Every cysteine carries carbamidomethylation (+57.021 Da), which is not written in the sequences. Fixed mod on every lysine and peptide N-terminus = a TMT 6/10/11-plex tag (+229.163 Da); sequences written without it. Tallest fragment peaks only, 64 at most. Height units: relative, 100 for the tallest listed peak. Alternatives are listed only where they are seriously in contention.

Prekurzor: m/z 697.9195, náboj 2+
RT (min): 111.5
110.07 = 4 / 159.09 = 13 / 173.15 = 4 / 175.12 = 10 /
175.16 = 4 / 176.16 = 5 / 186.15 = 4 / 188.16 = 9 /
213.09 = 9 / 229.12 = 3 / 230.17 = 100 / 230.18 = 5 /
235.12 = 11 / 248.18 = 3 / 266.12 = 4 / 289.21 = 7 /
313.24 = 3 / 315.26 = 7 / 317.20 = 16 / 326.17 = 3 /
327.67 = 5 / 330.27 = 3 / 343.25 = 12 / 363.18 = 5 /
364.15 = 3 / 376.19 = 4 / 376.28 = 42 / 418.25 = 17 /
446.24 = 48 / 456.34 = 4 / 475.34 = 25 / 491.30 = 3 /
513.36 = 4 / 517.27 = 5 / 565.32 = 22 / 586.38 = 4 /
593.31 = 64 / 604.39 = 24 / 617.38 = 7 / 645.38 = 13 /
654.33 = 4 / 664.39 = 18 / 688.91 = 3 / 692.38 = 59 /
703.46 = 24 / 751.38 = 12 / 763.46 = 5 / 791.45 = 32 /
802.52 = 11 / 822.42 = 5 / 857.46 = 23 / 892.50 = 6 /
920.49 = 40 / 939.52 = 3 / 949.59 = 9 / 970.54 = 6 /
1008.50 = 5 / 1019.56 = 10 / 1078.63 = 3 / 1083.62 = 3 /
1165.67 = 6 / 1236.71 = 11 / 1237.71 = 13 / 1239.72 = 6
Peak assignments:
| m/z | ion |
|---|---|
| 376.28 | y1 +K |
| 475.34 | y2 +V |
| 604.39 | y3 +E |
| 703.46 | y4 +V |
| 802.52 | y5 +V |
| 949.59 | y6 +F |
| 1078.63 | y7 +E |
| 317.20 | b1 +S |
| 446.24 | b2 +E |
| 593.31 | b3 +F |
| 692.38 | b4 +V |
| 791.45 | b5 +V |
| 920.49 | b6 +E |
| 1019.56 | b7 +V |
| 586.38 | y3-H2O |
| 289.21 | a1 |
| 418.25 | a2 |
| 565.32 | a3 |
| 664.39 | a4 |
| 763.46 | a5 |
| 892.50 | a6 |
| 688.91 | precursor-H2O++ |
| 229.12 | int. VE |
| 376.19 | int. EFV |
| 230.17 | whole tag |
Suggested sequence: SEFVVEVK
Estimated confidence: secure
PTMs: only the fixed ones
Error: +1.6 ppm
Cleavages seen: 7 of 7
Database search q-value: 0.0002
Order not shown by the fragments: none

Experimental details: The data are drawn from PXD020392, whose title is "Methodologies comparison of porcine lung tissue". The sample derives from Sus scrofa domesticus. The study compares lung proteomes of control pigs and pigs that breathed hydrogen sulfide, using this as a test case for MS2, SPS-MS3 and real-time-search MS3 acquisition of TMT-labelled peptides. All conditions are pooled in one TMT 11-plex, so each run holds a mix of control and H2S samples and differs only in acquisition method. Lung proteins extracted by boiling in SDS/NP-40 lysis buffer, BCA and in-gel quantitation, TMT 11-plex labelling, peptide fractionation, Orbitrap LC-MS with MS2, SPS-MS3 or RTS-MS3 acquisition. Sample conditions: material: lung tissue; tmt mix: control and hydrogen sulfide inhalation lung samples; fraction: fraction 4. Digested with trypsin. Instrument: Orbitrap Fusion Lumos, HCD.